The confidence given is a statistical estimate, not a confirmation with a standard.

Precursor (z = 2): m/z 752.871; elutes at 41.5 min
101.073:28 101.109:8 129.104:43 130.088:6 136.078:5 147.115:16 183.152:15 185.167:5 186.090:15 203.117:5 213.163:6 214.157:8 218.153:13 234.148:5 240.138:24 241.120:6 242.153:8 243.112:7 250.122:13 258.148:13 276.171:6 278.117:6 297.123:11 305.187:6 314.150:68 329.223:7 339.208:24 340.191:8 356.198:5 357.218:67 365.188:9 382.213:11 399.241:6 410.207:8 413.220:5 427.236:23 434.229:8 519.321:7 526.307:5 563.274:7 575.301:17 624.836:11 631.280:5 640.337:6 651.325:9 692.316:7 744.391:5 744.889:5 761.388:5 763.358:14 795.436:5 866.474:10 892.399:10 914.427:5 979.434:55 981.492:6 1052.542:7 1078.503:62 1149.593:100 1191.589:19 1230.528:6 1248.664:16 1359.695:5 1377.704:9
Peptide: ANQIVSEAEEEASK
How sure: secure, 99%
Molecular formula: C61H101N17O27
Explained intensity: 47%
Bond coverage: 12 of 13
Taxon: Carnobacterium maltaromaticum
Assignments: {"314.15": "b3", "1078.50": "y10", "979.43": "y9", "129.10": "y1-H2O", "101.07": "imm Q", "427.24": "b4", "1191.59": "y11", "147.12": "y1", "186.09": "b2", "763.36": "y7", "297.12": "b3-NH3", "892.40": "y8", "651.33": "y12-H2O²⁺", "101.11": "imm K", "434.23": "y4", "410.21": "b4-NH3", "563.27": "y5", "692.32": "y6", "305.19": "y3", "130.09": "y1-NH3", "399.24": "a4", "526.31": "b5", "356.20": "int(NQI)", "234.15": "y2"}

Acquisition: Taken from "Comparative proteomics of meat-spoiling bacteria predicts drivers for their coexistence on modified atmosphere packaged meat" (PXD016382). Recorded for this sample: material: bacterial cells; medium: meat simulation medium; time: exponential growth phase. Protease: trypsin. These are HCD spectra acquired on Q Exactive HF-X.